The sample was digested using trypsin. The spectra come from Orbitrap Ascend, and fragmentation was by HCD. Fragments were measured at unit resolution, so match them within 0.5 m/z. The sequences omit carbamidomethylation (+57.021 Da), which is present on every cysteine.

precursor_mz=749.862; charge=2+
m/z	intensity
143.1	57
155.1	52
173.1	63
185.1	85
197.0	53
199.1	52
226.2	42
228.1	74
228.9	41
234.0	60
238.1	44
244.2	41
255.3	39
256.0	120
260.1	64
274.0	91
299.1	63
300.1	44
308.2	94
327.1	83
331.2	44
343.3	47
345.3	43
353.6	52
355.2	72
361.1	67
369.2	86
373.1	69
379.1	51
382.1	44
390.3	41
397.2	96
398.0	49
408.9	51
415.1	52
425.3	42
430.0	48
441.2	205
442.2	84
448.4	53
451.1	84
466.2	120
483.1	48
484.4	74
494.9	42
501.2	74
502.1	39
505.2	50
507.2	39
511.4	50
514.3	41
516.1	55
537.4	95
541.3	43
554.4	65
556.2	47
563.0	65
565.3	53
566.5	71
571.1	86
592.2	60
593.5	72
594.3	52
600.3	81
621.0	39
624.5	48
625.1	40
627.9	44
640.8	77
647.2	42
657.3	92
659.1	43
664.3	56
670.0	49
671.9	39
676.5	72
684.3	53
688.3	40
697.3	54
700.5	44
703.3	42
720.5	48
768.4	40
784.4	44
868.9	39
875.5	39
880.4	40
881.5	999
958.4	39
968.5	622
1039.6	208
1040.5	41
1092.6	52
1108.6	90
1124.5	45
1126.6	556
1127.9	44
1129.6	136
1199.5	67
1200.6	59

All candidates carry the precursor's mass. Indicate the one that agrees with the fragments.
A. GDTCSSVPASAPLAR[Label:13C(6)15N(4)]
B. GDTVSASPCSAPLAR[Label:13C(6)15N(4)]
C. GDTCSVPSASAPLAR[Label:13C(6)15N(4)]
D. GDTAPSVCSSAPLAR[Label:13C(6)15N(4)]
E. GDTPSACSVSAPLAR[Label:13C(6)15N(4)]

Option: B; peptide: GDTVSASPCSAPLAR[Label:13C(6)15N(4)].

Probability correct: 0.99
Marked peaks: b2-H2O (155.1) | b2 (173.1) | y1 (185.1) | y2-H2O (238.1) | b3-H2O or y2 (256.0) | b3 (274.0) | a4 (345.3) | b4-H2O (355.2) | y3 (369.2) | b4 (373.1) | y8^2+ (441.2) | y4 (466.2) | y5 (537.4) | b7-H2O (600.3) | y6 (624.5) | b8-H2O (697.3) | y7 (784.4) | b9 (875.5) | y8 (881.5) | y9 (968.5) | y10 (1039.6) | y10 M+1 (1040.5) | y11-H2O (1108.6) | y11 (1126.6)